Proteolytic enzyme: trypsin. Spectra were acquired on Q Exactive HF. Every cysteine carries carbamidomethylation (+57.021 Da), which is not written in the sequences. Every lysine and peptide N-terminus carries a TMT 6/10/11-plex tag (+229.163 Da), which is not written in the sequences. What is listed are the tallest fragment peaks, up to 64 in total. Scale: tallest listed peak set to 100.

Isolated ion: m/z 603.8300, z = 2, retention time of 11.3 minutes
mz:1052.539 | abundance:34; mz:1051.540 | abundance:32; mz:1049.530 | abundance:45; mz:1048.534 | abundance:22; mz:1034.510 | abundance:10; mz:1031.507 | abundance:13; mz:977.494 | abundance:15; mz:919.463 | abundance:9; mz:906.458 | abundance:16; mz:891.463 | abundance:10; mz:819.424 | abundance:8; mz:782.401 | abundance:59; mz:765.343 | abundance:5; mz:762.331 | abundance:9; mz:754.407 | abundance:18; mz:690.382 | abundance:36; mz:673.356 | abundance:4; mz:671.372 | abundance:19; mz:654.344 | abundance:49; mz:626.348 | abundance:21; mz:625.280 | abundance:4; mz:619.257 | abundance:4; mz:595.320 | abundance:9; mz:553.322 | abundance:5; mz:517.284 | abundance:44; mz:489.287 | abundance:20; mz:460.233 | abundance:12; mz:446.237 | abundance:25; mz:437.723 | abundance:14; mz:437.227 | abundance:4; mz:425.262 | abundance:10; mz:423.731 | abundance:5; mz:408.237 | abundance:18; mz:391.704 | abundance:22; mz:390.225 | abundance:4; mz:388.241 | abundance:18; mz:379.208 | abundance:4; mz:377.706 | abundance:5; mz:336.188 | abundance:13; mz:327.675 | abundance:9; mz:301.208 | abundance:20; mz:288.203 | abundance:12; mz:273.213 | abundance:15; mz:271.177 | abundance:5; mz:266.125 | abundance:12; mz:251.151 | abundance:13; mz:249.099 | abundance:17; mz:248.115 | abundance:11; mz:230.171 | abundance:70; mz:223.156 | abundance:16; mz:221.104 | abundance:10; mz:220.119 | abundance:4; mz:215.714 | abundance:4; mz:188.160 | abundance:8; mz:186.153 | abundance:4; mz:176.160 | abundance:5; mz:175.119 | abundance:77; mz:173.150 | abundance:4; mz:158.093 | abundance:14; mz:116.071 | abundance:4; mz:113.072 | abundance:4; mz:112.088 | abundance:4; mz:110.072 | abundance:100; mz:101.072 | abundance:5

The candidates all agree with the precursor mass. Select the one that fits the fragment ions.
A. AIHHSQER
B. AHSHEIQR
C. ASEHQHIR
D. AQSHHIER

Candidate C. Matched b and y ions stand at 3 for A, 3 for B, 16 for C and 3 for D.

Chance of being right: 90%
Labelled peaks:
m/z 101.072: Q immonium
m/z 110.072: H immonium
m/z 112.088: R-NH3 immonium
m/z 158.093: y1-NH3
m/z 175.119: y1
m/z 223.156: int HI-CO
m/z 230.171: tag ion
m/z 251.151: int HI
m/z 266.125: int HQ
m/z 271.177: y2-NH3
m/z 273.213: a1
m/z 288.203: y2
m/z 301.208: b1
m/z 327.675: b4^2+
m/z 379.208: int QHI
m/z 388.241: b2
m/z 391.704: b5^2+
m/z 408.237: y3-NH3
m/z 425.262: y3
m/z 460.233: b6^2+
m/z 489.287: a3
m/z 517.284: b3
m/z 553.322: y4
m/z 595.320: p-NH3^2+
m/z 626.348: a4
m/z 654.344: b4
m/z 673.356: y5-NH3
m/z 690.382: y5
m/z 754.407: a5
m/z 782.401: b5
m/z 819.424: y6
m/z 891.463: a6
m/z 906.458: y7
m/z 919.463: b6